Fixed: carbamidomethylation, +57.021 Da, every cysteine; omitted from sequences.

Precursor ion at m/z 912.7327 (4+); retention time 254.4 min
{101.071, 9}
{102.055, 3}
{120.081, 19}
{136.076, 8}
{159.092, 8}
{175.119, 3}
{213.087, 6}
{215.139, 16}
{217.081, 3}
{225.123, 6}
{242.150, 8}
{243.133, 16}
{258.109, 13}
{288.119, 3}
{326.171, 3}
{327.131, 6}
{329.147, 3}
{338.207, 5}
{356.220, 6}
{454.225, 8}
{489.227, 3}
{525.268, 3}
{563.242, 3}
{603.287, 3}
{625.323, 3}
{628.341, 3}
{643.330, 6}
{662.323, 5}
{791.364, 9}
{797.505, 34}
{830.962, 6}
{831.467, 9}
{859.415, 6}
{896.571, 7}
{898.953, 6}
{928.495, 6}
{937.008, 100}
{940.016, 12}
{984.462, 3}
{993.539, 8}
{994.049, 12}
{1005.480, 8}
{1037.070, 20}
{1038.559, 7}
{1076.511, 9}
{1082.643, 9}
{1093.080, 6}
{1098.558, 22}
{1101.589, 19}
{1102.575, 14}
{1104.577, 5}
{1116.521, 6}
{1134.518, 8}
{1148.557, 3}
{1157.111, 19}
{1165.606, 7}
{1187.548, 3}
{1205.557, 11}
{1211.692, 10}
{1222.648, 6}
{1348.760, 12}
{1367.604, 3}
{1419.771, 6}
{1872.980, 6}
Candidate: ELLSEASFQEALQESIPDIQAHEWVPLWLLR [0.90]
Mods: none
Formula: C168H255N41O50
Calculated monoisotopic mass: 3646.8671 Da
Error: +9.5 ppm
Cleavages seen: 19 of 30
Source protein: Glutamate--cysteine ligase regulatory subunit (GCLM, P48507)
Species: Homo sapiens
Neutral mass: 3646.902 Da
Peak annotations:
{101.071, 9} (Q immonium)
{102.055, 3} (a1)
{120.081, 19} (F immonium)
{136.076, 8} (?)
{159.092, 8} (W immonium)
{175.119, 3} (y1)
{213.087, 6} (internal PD)
{215.139, 16} (a2)
{217.081, 3} (internal SE)
{225.123, 6} (b2-H2O)
{242.150, 8} (internal LQ)
{243.133, 16} (b2)
{258.109, 13} (internal QE)
{288.119, 3} (internal SEA)
{326.171, 3} (internal IPD)
{327.131, 6} (?)
{329.147, 3} (internal QEA)
{338.207, 5} (b3-H2O)
{356.220, 6} (b3)
{454.225, 8} (internal PDIQ)
{489.227, 3} (?)
{525.268, 3} (internal PDIQA)
{563.242, 3} (?)
{603.287, 3} (?)
{625.323, 3} (b6-H2O)
{628.341, 3} (?)
{643.330, 6} (b6)
{662.323, 5} (internal PDIQAH)
{791.364, 9} (?)
{797.505, 34} (y6)
{830.962, 6} (y13 2+)
{831.467, 9} (y13 2+ isotope)
{859.415, 6} (b8-H2O)
{896.571, 7} (y7)
{898.953, 6} (?)
{928.495, 6} (y15-NH3 2+)
{937.008, 100} (y15 2+)
{940.016, 12} (?)
{984.462, 3} (?)
{993.539, 8} (y16 2+)
{994.049, 12} (y16 2+ isotope)
{1005.480, 8} (b9)
{1037.070, 20} (y17 2+)
{1038.559, 7} (?)
{1076.511, 9} (?)
{1082.643, 9} (y8)
{1093.080, 6} (y18-NH3 2+)
{1098.558, 22} (?)
{1101.589, 19} (y18 2+)
{1102.575, 14} (?)
{1104.577, 5} (?)
{1116.521, 6} (b10-H2O)
{1134.518, 8} (b10)
{1148.557, 3} (?)
{1157.111, 19} (y19-NH3 2+)
{1165.606, 7} (y19 2+)
{1187.548, 3} (b11-H2O)
{1205.557, 11} (b11)
{1211.692, 10} (y9)
{1222.648, 6} (?)
{1348.760, 12} (y10)
{1367.604, 3} (?)
{1419.771, 6} (y11)
{1872.980, 6} (y15)

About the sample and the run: The sample originates from Homo sapiens. Sample details: strain: HCT116; material: cells; medium: SILAC RPMI 1640 with dialysed fetal bovine serum; method: triple SILAC, Q Exactive DDA Top12 proteome. The enzyme used for digestion was trypsin. Dissociation method: HCD.